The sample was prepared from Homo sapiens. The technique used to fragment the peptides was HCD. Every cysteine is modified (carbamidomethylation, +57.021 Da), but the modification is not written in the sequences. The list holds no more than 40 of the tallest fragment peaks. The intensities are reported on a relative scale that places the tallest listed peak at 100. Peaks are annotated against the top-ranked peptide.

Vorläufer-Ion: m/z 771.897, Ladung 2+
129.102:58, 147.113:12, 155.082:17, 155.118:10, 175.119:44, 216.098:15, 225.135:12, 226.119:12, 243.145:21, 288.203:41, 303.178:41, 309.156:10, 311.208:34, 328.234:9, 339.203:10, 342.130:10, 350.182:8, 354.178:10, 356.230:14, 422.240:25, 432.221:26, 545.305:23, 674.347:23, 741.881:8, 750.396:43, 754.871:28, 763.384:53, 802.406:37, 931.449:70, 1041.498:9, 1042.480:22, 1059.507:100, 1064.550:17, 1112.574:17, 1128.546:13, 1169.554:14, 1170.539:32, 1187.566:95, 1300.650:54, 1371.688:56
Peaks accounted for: 175.119 = y(1) +R, 303.178 = y(2) +Q, 432.221 = y(3) +E, 545.305 = y(4) +I, 674.347 = y(5) +E, 802.406 = y(6) +Q, 931.449 = y(7) +E, 1059.507 = y(8) +Q, 1187.566 = y(9) +Q, 1300.650 = y(10) +L, 1371.688 = y(11) +A, 243.145 = b(2) +(+43.01)-KA, 356.230 = b(3) +L, 1041.498 = y(8)-H2O, 1042.480 = y(8)-NH3, 1169.554 = y(9)-H2O, 1170.539 = y(9)-NH3, 225.135 = b(2)-H2O, 226.119 = b(2)-NH3, 339.203 = b(3)-NH3, 328.234 = a(3), 763.384 = precursor-NH3^2
Peptide candidates: {"(+43.01)-KALQQEQEIEQR": "99%"}
Monoisotopic mass: 1541.7798 Da
Matched intensity: 67%